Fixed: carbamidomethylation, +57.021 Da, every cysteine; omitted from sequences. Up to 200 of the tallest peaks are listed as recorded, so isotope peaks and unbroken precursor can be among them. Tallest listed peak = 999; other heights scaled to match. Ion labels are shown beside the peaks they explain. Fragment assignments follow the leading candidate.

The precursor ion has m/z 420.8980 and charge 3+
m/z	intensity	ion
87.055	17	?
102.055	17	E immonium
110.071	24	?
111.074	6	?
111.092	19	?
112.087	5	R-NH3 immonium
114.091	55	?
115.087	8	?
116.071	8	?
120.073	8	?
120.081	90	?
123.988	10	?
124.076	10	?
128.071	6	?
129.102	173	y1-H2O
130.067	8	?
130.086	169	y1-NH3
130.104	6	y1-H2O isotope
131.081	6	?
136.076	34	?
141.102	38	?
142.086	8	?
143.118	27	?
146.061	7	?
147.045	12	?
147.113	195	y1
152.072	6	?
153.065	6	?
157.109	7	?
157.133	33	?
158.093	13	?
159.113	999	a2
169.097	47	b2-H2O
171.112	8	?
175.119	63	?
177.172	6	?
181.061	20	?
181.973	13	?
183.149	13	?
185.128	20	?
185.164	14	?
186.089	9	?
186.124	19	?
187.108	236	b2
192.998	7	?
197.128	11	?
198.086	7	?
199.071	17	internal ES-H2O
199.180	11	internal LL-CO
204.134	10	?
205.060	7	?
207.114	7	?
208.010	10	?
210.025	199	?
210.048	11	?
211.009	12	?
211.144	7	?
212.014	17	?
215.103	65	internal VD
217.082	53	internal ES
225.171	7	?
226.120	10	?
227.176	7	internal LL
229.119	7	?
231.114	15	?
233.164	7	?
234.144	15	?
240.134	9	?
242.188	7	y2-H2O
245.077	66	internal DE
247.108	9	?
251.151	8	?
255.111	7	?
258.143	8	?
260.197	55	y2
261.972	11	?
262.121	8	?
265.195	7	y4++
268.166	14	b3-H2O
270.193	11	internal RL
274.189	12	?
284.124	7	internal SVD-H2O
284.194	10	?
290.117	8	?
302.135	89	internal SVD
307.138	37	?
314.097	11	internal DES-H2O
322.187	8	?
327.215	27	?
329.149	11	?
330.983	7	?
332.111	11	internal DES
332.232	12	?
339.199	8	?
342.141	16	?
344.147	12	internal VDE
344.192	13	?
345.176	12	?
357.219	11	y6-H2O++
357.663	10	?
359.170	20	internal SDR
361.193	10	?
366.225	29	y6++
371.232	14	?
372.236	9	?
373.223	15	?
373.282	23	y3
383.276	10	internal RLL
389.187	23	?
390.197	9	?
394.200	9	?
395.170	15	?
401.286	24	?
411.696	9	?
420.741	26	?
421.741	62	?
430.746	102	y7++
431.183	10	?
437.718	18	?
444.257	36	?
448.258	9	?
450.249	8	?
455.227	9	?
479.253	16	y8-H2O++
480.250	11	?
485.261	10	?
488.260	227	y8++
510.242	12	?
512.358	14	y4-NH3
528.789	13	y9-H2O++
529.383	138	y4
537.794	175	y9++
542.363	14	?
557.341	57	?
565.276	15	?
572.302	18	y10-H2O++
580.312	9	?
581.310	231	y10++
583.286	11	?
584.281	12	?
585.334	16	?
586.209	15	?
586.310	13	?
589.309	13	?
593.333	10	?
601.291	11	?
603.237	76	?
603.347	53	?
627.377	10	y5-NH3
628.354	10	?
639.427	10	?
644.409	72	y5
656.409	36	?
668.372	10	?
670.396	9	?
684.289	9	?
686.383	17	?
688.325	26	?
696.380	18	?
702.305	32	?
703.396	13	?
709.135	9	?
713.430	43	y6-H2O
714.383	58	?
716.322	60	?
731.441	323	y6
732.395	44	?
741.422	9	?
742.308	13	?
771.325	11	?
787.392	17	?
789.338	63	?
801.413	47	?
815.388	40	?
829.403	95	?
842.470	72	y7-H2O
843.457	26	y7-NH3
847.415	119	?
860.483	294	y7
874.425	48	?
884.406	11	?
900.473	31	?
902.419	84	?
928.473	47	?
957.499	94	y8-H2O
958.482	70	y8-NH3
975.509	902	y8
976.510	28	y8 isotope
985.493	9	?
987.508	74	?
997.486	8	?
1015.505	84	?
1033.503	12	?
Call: VSVDESDRLLK, probability 85%; or VSVDESDRLIK, probability 15%
The I/L forms fit the peaks equally well.
Mods: none
Theoretical neutral mass: 1259.6721 Da
Mass error: +0.0 ppm
Intensity explained: 63%
Residues whose order the peaks leave open: none

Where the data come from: Sample from Lathyrus oleraceus. Sample conditions: material: chloroplast membrane fraction; extract: sucrose gradient membrane fraction, in-gel tryptic digest. Proteolytic enzyme: trypsin. MS/MS acquired on Orbitrap Eclipse.